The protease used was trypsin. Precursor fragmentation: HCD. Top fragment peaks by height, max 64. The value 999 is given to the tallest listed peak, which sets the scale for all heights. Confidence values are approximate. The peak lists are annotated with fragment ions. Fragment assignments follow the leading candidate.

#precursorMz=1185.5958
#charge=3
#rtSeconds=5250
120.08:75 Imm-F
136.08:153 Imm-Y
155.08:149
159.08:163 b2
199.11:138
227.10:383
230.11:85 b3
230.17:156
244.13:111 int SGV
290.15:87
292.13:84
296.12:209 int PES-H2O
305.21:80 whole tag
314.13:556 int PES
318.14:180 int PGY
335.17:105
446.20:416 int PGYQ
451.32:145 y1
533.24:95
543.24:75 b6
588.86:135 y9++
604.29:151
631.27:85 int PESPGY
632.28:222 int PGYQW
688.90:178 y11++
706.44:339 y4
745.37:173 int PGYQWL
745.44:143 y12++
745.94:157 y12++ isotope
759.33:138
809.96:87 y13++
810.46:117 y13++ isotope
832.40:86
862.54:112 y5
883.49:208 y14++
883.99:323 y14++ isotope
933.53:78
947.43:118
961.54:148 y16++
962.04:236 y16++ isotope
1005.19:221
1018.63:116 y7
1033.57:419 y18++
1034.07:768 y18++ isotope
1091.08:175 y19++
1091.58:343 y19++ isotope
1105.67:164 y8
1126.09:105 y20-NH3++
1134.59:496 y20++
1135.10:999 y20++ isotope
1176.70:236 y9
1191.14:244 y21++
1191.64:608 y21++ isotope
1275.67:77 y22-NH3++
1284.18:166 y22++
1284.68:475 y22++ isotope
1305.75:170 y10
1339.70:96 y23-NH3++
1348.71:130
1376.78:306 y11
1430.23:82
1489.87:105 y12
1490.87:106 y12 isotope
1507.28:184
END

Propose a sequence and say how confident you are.
SAAPESPGYQWLSDGSGVFEIAEASGVRPGTK(+304.21) (99%)

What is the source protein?
Heat shock protein 75 kDa, mitochondrial (Trap1, Q9CQN1, Mus musculus), residues 223 to 254.

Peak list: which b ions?
b2, b3 and b6.

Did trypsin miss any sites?
Zero missed sites.

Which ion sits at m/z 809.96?
What appears at m/z 809.96 is y13++, namely the last 13 residues (EIAEASGVRPGTK), charge 2+.